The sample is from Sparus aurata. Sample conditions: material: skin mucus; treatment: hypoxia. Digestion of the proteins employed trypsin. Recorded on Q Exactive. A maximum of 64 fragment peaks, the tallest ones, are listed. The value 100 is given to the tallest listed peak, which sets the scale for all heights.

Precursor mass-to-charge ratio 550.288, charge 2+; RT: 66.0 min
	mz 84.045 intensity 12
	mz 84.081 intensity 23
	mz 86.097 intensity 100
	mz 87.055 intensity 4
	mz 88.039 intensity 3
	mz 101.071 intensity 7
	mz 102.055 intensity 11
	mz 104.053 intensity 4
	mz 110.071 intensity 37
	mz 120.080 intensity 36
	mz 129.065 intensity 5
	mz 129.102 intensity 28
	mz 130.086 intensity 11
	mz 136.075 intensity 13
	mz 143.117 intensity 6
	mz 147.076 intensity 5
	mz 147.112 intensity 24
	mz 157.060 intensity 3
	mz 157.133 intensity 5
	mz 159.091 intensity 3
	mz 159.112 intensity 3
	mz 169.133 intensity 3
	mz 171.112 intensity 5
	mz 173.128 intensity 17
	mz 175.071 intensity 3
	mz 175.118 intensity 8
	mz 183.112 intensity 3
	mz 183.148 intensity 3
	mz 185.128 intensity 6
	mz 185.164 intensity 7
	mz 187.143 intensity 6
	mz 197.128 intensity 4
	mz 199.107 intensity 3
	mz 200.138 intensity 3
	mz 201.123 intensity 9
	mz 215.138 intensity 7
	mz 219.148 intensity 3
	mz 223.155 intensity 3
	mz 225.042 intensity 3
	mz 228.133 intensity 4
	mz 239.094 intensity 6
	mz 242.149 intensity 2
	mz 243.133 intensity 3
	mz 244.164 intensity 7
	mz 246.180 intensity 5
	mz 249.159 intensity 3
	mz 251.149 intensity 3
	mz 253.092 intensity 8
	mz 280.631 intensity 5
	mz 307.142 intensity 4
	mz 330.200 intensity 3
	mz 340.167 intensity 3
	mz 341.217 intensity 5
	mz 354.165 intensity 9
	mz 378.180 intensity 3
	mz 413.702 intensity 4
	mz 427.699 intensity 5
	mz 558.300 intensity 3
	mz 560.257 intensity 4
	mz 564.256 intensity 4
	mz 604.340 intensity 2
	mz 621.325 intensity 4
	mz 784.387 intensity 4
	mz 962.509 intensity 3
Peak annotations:
84.081  imm. K-NH3
86.097  imm. L/I
88.039  imm. D
110.071  imm. H
120.080  imm. F
129.102  y1-H2O
130.086  y1-NH3
143.117  int LG-CO
147.112  y1
171.112  int LG
246.180  y2
253.092  b2
280.631  b5(2+)
354.165  b6(2+)
427.699  b7(2+)
560.257  b5
962.509  y8
Peptide: HDLGHFFVK
ID confidence: 99%
PTMs: none
Share of listed intensity explained: 57%
Backbone bonds with an ion: 6 of 8
Protein match: Biliverdin reductase B (BLVRB, A0A671VDX8)
Residues: 180-188